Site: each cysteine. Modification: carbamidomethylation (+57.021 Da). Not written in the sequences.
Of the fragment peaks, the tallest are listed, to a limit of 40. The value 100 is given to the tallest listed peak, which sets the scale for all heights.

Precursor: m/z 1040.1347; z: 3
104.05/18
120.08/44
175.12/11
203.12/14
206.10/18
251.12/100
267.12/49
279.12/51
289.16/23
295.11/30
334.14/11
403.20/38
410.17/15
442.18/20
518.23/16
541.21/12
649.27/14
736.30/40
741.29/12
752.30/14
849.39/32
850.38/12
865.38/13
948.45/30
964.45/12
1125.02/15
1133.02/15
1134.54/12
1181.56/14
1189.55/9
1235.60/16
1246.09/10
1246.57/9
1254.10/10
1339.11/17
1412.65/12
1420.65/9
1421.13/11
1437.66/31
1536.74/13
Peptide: M[Oxidation]FFDAELSQMQTHVSDTSVVLSMDNNR, fair; alternatively MFFDAELSQM[Oxidation]QTHVSDTSVVLSMDNNR, speculative
Protein: Keratin, type II cytoskeletal 5 (KRT5, P13647); Protein's organism: Homo sapiens
Matched peaks, assuming the first:
104.05/18 "imm M"
120.08/44 "imm F"
175.12/11 "y1"
203.12/14 "?"
206.10/18 "?"
251.12/100 "?"
267.12/49 "a2"
279.12/51 "?"
289.16/23 "y2"
295.11/30 "b2"
334.14/11 "internal FDA"
403.20/38 "y3"
410.17/15 "internal FFD"
442.18/20 "b3"
518.23/16 "y4"
541.21/12 "?"
649.27/14 "y5"
736.30/40 "y6"
741.29/12 "?"
752.30/14 "?"
849.39/32 "y7"
850.38/12 "?"
865.38/13 "?"
948.45/30 "y8"
964.45/12 "?"
1125.02/15 "y20++"
1133.02/15 "?"
1134.54/12 "y10"
1181.56/14 "y21++"
1189.55/9 "?"
1235.60/16 "y11"
1246.09/10 "y22++"
1246.57/9 "?"
1254.10/10 "?"
1339.11/17 "y24++"
1412.65/12 "y25++"
1420.65/9 "y13-NH3"
1421.13/11 "?"
1437.66/31 "y13"
1536.74/13 "y14"

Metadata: The sample is from Homo sapiens. The sample: material: tumor tissue; clinical group: papillary craniopharyngioma. Digestion enzyme: trypsin. Acquisition details: instrument Q Exactive Plus, fragmentation HCD.